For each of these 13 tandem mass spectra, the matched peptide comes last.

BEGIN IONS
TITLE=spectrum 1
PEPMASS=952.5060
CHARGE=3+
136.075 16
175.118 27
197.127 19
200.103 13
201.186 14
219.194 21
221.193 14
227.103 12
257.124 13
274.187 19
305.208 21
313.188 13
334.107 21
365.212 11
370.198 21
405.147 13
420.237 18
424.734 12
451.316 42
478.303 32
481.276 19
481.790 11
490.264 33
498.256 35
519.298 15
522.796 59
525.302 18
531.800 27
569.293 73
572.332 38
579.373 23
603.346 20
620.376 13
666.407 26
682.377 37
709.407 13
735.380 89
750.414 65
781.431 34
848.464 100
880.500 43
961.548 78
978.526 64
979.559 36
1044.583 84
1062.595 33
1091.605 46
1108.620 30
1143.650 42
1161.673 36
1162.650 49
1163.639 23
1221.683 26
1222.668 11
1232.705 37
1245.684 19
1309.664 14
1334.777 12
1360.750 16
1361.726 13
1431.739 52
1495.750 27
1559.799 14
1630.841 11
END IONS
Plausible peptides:
1) (itraq8)-DVSEILTVAQGEM(ox)ALEVFLSEVR, probability 0.99
Modified residues: an iTRAQ 8-plex tag on the N-terminus and oxidation on M13
Elemental formula: C118[13C]7H207N30[15N]O42S
Identified fragments:
ion	m/z
y1	175.118
y2	274.187
y4	490.264
y5	603.346
y6	750.414
y8	978.526
y9	1091.605
y10	1162.650
y11	1309.664
y13	1495.750
b1	420.237
b2	519.298
b4	735.380
b5	848.464
b6	961.548
b7	1062.595
b8	1161.673
b9	1232.705
b10	1360.750
y11-CH4SO	1245.684
y13-CH4SO	1431.739
y14-CH4SO	1559.799
y15-CH4SO	1630.841
b7-H2O	1044.583
b8-H2O	1143.650
internal AQ	200.103
internal AQG	257.124
internal GEM(ox)	334.107

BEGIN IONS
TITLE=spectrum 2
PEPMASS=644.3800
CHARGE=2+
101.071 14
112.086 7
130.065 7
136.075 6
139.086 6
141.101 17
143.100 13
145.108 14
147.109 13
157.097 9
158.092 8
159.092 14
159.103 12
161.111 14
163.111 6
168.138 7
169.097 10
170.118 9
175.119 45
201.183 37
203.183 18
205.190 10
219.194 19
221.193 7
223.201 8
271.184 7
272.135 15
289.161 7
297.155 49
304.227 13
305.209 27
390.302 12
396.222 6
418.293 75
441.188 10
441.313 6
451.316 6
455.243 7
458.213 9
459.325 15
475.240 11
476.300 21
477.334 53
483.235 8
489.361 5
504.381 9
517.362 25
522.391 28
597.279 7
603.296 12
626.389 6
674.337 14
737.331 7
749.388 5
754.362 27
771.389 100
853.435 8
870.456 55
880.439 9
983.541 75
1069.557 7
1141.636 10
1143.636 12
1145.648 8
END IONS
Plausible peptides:
1) (itraq8)-IVPAQWNR, probability 0.99
Modified residues: an iTRAQ 8-plex tag on the N-terminus
Elemental formula: C52[13C]7H94N17[15N]O14
Identified fragments:
ion	m/z
y1	175.119
y2	289.161
y3	475.240
y4	603.296
y5	674.337
y6	771.389
y7	870.456
b1	418.293
b2	517.362
y1-NH3	158.092
y2-NH3	272.135
y3-NH3	458.213
y6-NH3	754.362
y7-NH3	853.435
a1	390.302
a2	489.361
internal PAQ	297.155
internal VPAQ	396.222
internal PAQW	483.235
internal PAQWN	597.279
immonium Q	101.071
immonium R-NH3	112.086
immonium W	159.092

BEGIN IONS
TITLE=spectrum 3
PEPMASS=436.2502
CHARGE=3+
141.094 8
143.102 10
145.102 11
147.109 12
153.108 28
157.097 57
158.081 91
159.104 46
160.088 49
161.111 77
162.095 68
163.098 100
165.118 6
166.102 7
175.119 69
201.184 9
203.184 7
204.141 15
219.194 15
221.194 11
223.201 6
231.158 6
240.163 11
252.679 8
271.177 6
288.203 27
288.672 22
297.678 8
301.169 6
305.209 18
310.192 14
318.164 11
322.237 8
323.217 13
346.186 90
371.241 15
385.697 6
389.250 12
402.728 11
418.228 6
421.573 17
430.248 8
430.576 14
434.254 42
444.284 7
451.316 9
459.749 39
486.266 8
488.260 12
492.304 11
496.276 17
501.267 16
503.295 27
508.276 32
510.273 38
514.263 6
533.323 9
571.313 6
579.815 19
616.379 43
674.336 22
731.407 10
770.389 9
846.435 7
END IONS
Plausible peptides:
1) (itraq8)-RDDLNTIR, probability 0.99
Modified residues: an iTRAQ 8-plex tag on the N-terminus
Elemental formula: C47[13C]7H95N18[15N]O18
Identified fragments:
ion	m/z
y1	175.119
y2	288.203
y3	389.250
y4	503.295
y5	616.379
y6	731.407
y7	846.435
b1^2	231.158
b2^2	288.672
b3^2	346.186
b4^2	402.728
b5^2	459.749
b6^2	510.273
y2-NH3	271.177
y3-H2O	371.241
y4-NH3	486.266
b3-NH3	674.336
b6-H2O^2	501.267
precursor-H2O^3	430.248
precursor-NH3^3	430.576

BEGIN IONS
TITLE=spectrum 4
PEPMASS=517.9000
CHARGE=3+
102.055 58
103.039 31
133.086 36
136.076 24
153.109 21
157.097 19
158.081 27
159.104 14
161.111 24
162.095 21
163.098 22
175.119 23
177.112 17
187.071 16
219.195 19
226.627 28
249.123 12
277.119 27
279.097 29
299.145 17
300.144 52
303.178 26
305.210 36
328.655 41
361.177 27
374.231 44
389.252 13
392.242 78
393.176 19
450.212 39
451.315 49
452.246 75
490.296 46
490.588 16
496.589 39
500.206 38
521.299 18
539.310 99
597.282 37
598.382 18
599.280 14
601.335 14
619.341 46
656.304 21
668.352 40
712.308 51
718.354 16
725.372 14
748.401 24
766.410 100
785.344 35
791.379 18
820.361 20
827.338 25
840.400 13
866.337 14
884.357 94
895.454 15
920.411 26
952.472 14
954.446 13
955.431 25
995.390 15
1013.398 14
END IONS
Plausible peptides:
1) (itraq8)-SFEGDDFM(ox)QR, probability 0.90
Modified residues: an iTRAQ 8-plex tag on the N-terminus and oxidation on M8
Elemental formula: C59[13C]7H98N17[15N]O23S
Identified fragments:
ion	m/z
y1	175.119
y2	303.178
y3	450.212
y4	597.282
y4^2	299.145
y5	712.308
y6	827.338
y7	884.357
y8	1013.398
b1	392.242
b2	539.310
b3	668.352
b4	725.372
b5	840.400
b6	955.431
y7-CH4SO	820.361
y7-H2O	866.337
y8-H2O	995.390
b2-H2O	521.299
immonium E	102.055
tag ion	305.210

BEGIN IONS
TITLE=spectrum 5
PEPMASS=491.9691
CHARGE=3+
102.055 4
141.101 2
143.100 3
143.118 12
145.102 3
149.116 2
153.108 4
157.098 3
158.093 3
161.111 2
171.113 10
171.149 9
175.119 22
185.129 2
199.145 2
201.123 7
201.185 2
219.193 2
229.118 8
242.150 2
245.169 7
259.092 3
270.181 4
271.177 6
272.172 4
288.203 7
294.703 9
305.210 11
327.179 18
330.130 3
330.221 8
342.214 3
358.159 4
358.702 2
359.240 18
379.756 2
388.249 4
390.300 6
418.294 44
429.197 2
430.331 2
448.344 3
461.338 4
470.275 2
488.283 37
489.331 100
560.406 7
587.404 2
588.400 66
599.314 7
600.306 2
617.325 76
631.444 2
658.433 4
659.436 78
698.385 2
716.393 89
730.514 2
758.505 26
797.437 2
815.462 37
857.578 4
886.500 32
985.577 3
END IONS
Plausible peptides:
1) (itraq8)-IAVAVVEEALR, probability 0.99
Modified residues: an iTRAQ 8-plex tag on the N-terminus
Elemental formula: C59[13C]7H116N17[15N]O19
Identified fragments:
ion	m/z
y1	175.119
y2	288.203
y3	359.240
y4	488.283
y5	617.325
y6	716.393
y6^2	358.702
y7	815.462
y8	886.500
y9	985.577
b1	418.294
b2	489.331
b3	588.400
b4	659.436
b5	758.505
b6	857.578
y1-NH3	158.093
y2-NH3	271.177
y3-NH3	342.214
y4-H2O	470.275
y5-H2O	599.314
y5-NH3	600.306
y6-H2O	698.385
a1	390.300
a2	461.338
a3	560.406
a4	631.444
a5	730.514
internal AV-CO	143.118
internal AV	171.113
internal VV-CO	171.149
internal AL	185.129
internal VV	199.145
internal VE-CO	201.123
internal VE	229.118
internal AVA	242.150
internal EE	259.092
internal VAV	270.181
internal EEA	330.130
internal VEE	358.159
internal VEEA	429.197
immonium E	102.055
tag ion	305.210

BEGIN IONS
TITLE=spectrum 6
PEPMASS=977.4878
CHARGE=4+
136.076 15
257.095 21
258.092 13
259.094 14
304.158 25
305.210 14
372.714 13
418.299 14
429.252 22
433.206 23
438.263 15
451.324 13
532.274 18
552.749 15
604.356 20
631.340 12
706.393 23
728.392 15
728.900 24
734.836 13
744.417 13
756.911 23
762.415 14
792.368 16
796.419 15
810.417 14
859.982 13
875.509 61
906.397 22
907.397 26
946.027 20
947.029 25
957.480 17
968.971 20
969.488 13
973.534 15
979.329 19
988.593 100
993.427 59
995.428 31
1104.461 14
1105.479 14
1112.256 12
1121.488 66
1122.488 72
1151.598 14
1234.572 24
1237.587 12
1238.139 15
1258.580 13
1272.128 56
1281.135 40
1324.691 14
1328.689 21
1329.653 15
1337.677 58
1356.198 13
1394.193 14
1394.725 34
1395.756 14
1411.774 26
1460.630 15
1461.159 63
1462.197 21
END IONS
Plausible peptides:
1) (itraq8)-LADGTLIPC(cam)FGLTGPHSGSDATSLIQSDC(cam)VVEER, probability 0.90
Modified residues: an iTRAQ 8-plex tag on the N-terminus, carbamidomethylation on C9 and carbamidomethylation on C29
Elemental formula: C159[13C]7H268N45[15N]O58S2
Identified fragments:
ion	m/z
y2	304.158
y3	433.206
y4	532.274
y5	631.340
y7	906.397
y8	993.427
y9	1121.488
y10	1234.572
b1	418.299
b3	604.356
b5	762.415
b6	875.509
b7	988.593
y9-NH3	1104.461
y11-H2O	1329.653
b5-H2O	744.417
tag ion	305.210
y9+i	1122.488

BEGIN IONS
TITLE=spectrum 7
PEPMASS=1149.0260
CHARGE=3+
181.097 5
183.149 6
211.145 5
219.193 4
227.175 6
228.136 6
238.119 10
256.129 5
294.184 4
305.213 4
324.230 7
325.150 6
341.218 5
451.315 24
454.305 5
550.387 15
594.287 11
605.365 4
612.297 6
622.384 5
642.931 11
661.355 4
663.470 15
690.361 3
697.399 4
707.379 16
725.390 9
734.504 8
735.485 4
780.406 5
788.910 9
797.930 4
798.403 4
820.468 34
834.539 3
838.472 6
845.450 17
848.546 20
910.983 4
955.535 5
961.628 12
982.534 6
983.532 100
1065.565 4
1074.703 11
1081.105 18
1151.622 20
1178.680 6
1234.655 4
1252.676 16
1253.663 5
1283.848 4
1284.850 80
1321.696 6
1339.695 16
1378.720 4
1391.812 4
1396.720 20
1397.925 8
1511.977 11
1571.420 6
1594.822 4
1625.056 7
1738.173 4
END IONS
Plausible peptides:
1) (itraq8)-TATELYPATSGPTLLLNLPILLNALVK(itraq8), probability 0.99
Modified residues: an iTRAQ 8-plex tag on the N-terminus and an iTRAQ 8-plex tag on K27
Elemental formula: C146[13C]14H270N36[15N]2O44
Identified fragments:
ion	m/z
y1	451.315
y2	550.387
y3	663.470
y4	734.504
y5	848.546
y6	961.628
y7	1074.703
y9	1284.850
y9^2	642.931
y10	1397.925
y11	1511.977
y12	1625.056
b4	707.379
b5	820.468
b6	983.532
b8	1151.622
b9	1252.676
b10	1339.695
b11	1396.720
b13	1594.822
b9-H2O	1234.655
b10-H2O	1321.696
b11-H2O	1378.720
a6	955.535
internal LP-CO	183.149
internal LP	211.145
internal LL	227.175
internal GPT-H2O	238.119
internal GPT	256.129
internal LLN	341.218
tag ion	305.213

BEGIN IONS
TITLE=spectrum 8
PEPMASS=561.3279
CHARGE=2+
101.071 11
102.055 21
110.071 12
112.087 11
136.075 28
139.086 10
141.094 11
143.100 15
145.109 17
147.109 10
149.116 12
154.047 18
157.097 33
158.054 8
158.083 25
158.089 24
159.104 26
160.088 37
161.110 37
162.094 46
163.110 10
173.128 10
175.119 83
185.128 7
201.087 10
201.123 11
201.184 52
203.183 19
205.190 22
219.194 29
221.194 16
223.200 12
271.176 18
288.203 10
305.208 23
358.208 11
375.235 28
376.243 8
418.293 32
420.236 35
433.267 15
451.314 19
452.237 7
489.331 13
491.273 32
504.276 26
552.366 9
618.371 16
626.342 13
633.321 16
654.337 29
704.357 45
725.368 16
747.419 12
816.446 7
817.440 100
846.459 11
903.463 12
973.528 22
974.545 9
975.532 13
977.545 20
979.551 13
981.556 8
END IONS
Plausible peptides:
1) (itraq8)-LAEESLR, probability 0.99
Modified residues: an iTRAQ 8-plex tag on the N-terminus
Elemental formula: C41[13C]7H84N13[15N]O16
Identified fragments:
ion	m/z
y1	175.119
y2	288.203
y3	375.235
y4	504.276
y5	633.321
y6	704.357
b1	418.293
b2	489.331
b3	618.371
b4	747.419
y2-NH3	271.176
y3-NH3	358.208
b5-H2O	816.446
immonium E	102.055
immonium R-NH3	112.087

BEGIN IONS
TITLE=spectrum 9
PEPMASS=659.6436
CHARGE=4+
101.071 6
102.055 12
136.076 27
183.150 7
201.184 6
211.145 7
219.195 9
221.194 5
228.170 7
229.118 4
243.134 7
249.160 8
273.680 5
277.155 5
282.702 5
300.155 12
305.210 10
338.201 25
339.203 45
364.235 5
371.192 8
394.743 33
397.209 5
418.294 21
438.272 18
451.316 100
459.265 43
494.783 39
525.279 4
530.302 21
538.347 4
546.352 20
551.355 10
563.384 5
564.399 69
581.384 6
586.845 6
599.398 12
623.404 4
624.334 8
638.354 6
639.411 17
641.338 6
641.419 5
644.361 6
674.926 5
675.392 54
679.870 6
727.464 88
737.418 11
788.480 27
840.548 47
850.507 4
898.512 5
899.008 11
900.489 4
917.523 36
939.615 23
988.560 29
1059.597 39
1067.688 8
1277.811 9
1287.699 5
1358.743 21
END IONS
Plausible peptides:
1) (itraq8)-LQELEAALDAPLQVLYLK(itraq8), probability 0.99
Modified residues: an iTRAQ 8-plex tag on the N-terminus and an iTRAQ 8-plex tag on K18
Elemental formula: C108[13C]14H203N27[15N]2O34
Identified fragments:
ion	m/z
y1	451.316
y2	564.399
y2^2	282.702
y3	727.464
y3^2	364.235
y4	840.548
y5	939.615
y8	1277.811
y8^2	639.411
y9^2	674.926
b1	418.294
b2	546.352
b3	675.392
b4	788.480
b5	917.523
b6	988.560
b7	1059.597
b9	1287.699
b10	1358.743
b5-NH3	900.489
internal PL-CO	183.150
internal PL	211.145
internal LD	229.118
internal EL	243.134
internal LY-CO	249.160
internal LY	277.155
internal ALD	300.155
internal PLQ	339.203
internal QEL	371.192
internal LDAP	397.209
internal PLQV	438.272
internal PLQVL	551.355
immonium Q	101.071
immonium E	102.055
immonium Y	136.076
tag ion	305.210

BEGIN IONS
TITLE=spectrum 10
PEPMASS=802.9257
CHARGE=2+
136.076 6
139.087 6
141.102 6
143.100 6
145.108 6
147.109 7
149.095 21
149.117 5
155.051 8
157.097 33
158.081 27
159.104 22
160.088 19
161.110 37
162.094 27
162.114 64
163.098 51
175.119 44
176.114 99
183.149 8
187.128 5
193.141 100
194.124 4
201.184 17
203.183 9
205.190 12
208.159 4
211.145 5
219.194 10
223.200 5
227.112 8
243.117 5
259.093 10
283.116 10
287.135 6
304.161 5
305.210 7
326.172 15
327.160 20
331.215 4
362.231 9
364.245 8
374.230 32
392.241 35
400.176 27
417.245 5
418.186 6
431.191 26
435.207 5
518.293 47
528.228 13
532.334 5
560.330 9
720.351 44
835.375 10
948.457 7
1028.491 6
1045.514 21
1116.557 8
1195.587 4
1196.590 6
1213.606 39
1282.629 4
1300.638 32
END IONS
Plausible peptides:
1) (itraq8)-SPAPLDSDTLER, probability 0.99
Modified residues: an iTRAQ 8-plex tag on the N-terminus
Elemental formula: C61[13C]7H113N18[15N]O25
Identified fragments:
ion	m/z
y1	175.119
y2	304.161
y3	417.245
y4	518.293
y6	720.351
y7	835.375
y7^2	418.186
y8	948.457
y9	1045.514
y10	1116.557
y11	1213.606
b1	392.241
b3	560.330
y2-NH3	287.135
y9-NH3	1028.491
y11-H2O	1195.587
y11-NH3	1196.590
a1	364.245
a3	532.334
internal PLD	326.172
internal PLDSD	528.228
tag ion	305.210

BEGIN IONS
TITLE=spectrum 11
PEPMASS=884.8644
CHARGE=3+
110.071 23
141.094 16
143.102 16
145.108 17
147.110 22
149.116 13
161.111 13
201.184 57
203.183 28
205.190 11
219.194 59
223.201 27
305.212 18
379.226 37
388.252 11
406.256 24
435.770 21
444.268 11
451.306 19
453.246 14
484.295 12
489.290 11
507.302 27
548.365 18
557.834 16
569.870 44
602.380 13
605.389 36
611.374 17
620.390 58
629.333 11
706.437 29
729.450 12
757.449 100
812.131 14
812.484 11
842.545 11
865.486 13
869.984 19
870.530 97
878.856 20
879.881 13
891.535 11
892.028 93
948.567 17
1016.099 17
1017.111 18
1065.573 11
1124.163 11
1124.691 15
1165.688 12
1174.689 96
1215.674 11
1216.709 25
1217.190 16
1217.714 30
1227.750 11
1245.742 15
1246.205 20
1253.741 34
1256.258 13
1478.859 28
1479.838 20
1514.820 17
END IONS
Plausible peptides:
1) (itraq8)-TTIHLPFITADK(itraq8)TGPK(itraq8), probability 0.99
Modified residues: an iTRAQ 8-plex tag on the N-terminus, an iTRAQ 8-plex tag on K12 and an iTRAQ 8-plex tag on K16
Elemental formula: C101[13C]21H202N29[15N]3O32
Identified fragments:
ion	m/z
y2	548.365
y3	605.389
y4	706.437
y5^2	569.870
y6	1253.741
y11^2	892.028
y12^2	948.567
y13^2	1017.111
y15^2	1124.163
b1	406.256
b2	507.302
b3	620.390
b4	757.449
b4^2	379.226
b5	870.530
b5^2	435.770
b6^2	484.295
b7^2	557.834
b8	1227.750
b11	1514.820
b2-H2O	489.290
b3-H2O	602.380
b13-NH3^2	1016.099
a4	729.450
precursor-H2O^3	878.856
immonium H	110.071
tag ion	305.212

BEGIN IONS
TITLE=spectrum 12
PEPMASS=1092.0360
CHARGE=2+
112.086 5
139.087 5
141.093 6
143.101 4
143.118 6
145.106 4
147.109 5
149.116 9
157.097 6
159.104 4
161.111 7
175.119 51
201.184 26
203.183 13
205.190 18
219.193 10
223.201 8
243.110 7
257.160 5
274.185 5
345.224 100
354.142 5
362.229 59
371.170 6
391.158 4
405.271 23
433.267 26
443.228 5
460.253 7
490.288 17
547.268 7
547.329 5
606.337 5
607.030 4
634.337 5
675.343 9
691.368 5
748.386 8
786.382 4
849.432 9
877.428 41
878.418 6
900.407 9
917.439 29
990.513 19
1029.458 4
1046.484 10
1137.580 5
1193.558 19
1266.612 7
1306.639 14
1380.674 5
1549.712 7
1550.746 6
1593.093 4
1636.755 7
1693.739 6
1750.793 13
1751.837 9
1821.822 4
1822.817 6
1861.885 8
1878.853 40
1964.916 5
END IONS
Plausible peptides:
1) (itraq8)-GAGGSGGEIFENQQSDAVR, probability 0.99
Modified residues: an iTRAQ 8-plex tag on the N-terminus
Elemental formula: C83[13C]7H143N28[15N]O34
Identified fragments:
ion	m/z
y1	175.119
y2	274.185
y3	345.224
y4	460.253
y6	675.343
y8	917.439
y9	1046.484
y10	1193.558
y11	1306.639
y14	1549.712
y17	1750.793
y18	1821.822
b1	362.229
b2	433.267
b3	490.288
b5	634.337
b6	691.368
b7	748.386
b8	877.428
b9	990.513
b10	1137.580
b11	1266.612
b12	1380.674
b14	1636.755
y2-NH3	257.160
y4-NH3	443.228
y7-NH3	786.382
y8-NH3	900.407
y9-NH3	1029.458
a2	405.271
a8	849.432
internal NQ	243.110
internal FEN	391.158
immonium R-NH3	112.086
y18+i	1822.817

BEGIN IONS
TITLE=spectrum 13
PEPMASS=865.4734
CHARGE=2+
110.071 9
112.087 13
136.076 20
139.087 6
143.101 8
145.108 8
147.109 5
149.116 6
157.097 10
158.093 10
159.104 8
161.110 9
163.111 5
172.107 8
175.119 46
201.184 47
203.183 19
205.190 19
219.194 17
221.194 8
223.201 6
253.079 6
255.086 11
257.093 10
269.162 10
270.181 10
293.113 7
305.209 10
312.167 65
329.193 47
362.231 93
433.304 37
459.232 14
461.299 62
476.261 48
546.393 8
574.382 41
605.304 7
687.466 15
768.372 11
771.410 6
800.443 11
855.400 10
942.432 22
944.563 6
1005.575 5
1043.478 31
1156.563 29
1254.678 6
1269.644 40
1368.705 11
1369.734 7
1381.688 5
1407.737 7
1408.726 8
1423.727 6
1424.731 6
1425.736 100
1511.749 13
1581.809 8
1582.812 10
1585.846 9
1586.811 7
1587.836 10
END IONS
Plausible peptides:
1) (itraq8)-GVLLTSSYEFPGR, probability 0.99
Modified residues: an iTRAQ 8-plex tag on the N-terminus
Elemental formula: C72[13C]7H124N19[15N]O23
Identified fragments:
ion	m/z
y1	175.119
y3	329.193
y4	476.261
y5	605.304
y6	768.372
y7	855.400
y8	942.432
y9	1043.478
y10	1156.563
y11	1269.644
y12	1368.705
b1	362.231
b2	461.299
b3	574.382
b4	687.466
b9	1254.678
y1-NH3	158.093
y3-NH3	312.167
y4-NH3	459.232
b7-H2O	944.563
a2	433.304
a3	546.393
internal YE	293.113
immonium R-NH3	112.087
immonium Y	136.076

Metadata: Taxonomy: Phaeodactylum tricornutum. Cleaved with trypsin. Spectra were acquired on LTQ Orbitrap Velos.